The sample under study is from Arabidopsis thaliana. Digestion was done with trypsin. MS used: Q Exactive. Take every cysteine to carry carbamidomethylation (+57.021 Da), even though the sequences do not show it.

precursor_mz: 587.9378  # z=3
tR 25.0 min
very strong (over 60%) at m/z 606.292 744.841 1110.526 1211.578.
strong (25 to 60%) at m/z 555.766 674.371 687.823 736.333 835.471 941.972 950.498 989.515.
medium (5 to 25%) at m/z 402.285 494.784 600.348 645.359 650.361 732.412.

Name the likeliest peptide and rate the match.
SWNYTCDGKQEVFK (almost certain)

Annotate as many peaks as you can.
y7 at 835.471; y8 at 950.498; y9 at 1110.526; y9(2+) at 555.766; y10 at 1211.578; y10(2+) at 606.292; y11(2+) at 687.823; y12(2+) at 744.841; y12-NH3(2+) at 736.333